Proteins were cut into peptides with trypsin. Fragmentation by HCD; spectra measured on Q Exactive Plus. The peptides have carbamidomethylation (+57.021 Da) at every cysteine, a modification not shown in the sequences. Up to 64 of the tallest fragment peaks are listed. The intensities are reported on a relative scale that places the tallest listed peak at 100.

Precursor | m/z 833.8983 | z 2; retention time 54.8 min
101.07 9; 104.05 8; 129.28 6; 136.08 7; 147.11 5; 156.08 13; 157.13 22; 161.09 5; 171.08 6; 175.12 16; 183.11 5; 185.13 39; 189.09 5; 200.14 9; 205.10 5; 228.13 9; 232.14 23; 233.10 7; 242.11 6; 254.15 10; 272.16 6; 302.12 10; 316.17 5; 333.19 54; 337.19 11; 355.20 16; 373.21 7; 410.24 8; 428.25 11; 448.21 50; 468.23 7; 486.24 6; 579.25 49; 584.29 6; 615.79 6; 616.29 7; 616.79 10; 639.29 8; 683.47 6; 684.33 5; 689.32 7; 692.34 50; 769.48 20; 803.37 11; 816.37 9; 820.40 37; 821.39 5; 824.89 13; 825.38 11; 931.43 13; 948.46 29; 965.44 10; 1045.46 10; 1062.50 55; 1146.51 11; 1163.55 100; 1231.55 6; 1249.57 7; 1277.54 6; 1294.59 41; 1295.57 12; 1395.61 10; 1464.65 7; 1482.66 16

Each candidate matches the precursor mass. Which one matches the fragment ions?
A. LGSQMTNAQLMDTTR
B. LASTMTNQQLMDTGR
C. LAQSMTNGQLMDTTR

Answer: B (LASTMTNQQLMDTGR).

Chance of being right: 99%
Ion assignments:
  175.12 y1
  232.14 y2
  333.19 y3
  448.21 y4
  579.25 y5
  692.34 y6
  820.40 y7
  948.46 y8
  1062.50 y9
  1163.55 y10
  1294.59 y11
  1482.66 y13
  185.13 b2
  272.16 b3
  373.21 b4
  803.37 y7-NH3
  931.43 y8-NH3
  1146.51 y10-NH3
  639.29 y11-NH3 2+
  689.32 y12-H2O 2+
  1464.65 y13-H2O
  254.15 b3-H2O
  355.20 b4-H2O
  486.24 b5-H2O
  157.13 a2
  824.89 prec-H2O 2+
  825.38 prec-NH3 2+
  161.09 int ST-CO
  171.08 int ST-H2O
  189.09 int ST
  205.10 int TM-CO
  233.10 int TM
  101.07 immonium Q
  104.05 immonium M